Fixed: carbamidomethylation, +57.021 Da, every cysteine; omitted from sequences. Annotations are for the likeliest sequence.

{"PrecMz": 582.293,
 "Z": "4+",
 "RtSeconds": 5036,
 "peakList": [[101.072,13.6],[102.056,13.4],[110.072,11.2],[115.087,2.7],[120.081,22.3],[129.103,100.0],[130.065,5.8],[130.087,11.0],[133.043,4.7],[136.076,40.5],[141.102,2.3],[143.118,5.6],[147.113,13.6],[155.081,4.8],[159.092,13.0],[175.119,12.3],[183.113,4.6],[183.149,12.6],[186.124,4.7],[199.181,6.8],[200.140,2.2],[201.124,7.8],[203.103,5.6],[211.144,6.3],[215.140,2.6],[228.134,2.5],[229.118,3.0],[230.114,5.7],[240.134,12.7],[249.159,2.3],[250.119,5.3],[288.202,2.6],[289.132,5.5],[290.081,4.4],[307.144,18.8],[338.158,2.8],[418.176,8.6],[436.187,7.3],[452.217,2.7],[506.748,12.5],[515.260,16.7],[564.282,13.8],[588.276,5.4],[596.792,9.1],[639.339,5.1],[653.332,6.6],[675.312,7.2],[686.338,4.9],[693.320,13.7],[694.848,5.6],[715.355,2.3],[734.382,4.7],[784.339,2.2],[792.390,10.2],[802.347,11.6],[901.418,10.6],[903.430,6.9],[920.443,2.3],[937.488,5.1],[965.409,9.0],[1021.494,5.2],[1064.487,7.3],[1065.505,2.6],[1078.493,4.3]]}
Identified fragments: {"101.07": "imm(Q)", "102.06": "imm(E)", "129.10": "y(1)-H2O", "130.09": "y(1)-NH3", "133.04": "imm(C(cam))", "136.08": "imm(Y)", "147.11": "y(1)", "159.09": "imm(W)", "200.14": "int QV-CO", "201.12": "int VE-CO", "211.14": "b(2)-NH3", "215.14": "int LT", "228.13": "int QV", "229.12": "int VE", "230.11": "int TQ", "289.13": "y(2)-H2O", "290.08": "int EC", "307.14": "y(2)", "338.16": "y(5)-H2O++", "418.18": "y(3)-H2O", "436.19": "y(3)", "452.22": "y(7)-NH3++", "506.75": "b(8)-NH3++", "515.26": "b(8)++", "564.28": "y(4)", "588.28": "b(9)-NH3++", "596.79": "b(9)++", "653.33": "b(10)++", "675.31": "y(5)-H2O", "693.32": "y(5)", "694.85": "b(11)-H2O++", "792.39": "y(6)", "903.43": "y(7)-NH3", "920.44": "y(7)", "1021.49": "y(8)"}
Top hit: KVENTRWDYLTQVEKECK
Conf.: almost certain
Modified residues: only the fixed ones
Chemical formula: C101H160N28O33S
Share of listed intensity explained: 68%
Cleavages seen: 10 of 17
Protein: Calcyclin-binding protein (CACYBP, Q9HB71)
Species: Homo sapiens
Measured neutral mass: 2325.143 Da
Stretches of unproven order: K1-D8

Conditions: Sample species: Homo sapiens. Sample conditions: material: peripheral blood mononuclear cells; treatment: inflammatory stimulation; extract: cytoplasmic protein fraction; method: Q Exactive, shotgun LC-MS/MS. Protease: trypsin. Fragmentation mode: HCD.